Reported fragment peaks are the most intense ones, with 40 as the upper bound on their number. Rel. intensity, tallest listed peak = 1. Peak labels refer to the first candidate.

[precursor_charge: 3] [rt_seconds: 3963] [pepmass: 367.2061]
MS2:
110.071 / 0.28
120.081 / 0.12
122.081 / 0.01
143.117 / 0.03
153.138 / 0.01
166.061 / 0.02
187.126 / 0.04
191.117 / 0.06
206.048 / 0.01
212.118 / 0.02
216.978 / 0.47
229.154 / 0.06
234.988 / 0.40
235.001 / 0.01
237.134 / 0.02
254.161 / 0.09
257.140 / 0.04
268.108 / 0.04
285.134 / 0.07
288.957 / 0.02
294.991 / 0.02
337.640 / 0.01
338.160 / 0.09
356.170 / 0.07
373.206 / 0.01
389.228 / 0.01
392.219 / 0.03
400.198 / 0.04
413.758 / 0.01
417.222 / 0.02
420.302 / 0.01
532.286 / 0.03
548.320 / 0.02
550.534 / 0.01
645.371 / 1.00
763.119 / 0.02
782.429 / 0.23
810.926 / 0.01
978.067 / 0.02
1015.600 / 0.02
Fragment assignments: 229.154 y2 +PL, 392.219 y3 +Y, 548.320 y4 +R, 645.371 y5 +P, 782.429 y6 +H, 143.117 a2, 254.161 internal PR, 257.140 internal FH-CO, 285.134 internal FH, 356.170 internal AFH, 417.222 internal PRY, 110.071 Imm-H, 120.081 Imm-F
Rank 1: VAFHPRYPL
Match confidence: 0.99
Next best: nothing close
Modifications: none; Molecular formula: C54H78N14O11; Mass error: -0.9 ppm; Intensity explained: 59%; Backbone bonds with an ion: 5 of 8; Measured neutral mass: 1098.596 Da; Stretches of unproven order: V1-F3, P8-L9

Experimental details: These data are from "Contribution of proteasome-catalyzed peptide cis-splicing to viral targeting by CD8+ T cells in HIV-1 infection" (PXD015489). The sample originates from Homo sapiens. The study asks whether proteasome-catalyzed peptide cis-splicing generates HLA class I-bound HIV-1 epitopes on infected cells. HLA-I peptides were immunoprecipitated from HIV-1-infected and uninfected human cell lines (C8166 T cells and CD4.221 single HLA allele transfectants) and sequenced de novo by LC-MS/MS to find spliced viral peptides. Cells lysed, HLA-I complexes immunoprecipitated with W6/32, peptides acid-eluted, RP-HPLC fractionated (odd/even pools without beta2-microglobulin), label-free LC-MS/MS on Orbitrap Fusion Lumos with de novo sequencing. Sample details: strain: CD4.221 HLA-C*03:03 transfectant; material: B cell line cells; treatment: HIV-1 NL4-3 infection; extract: HLA class I-bound peptides (W6/32 immunoprecipitation). These peptides were analyzed without prior protease digestion. Analysis was carried out on Orbitrap Fusion Lumos.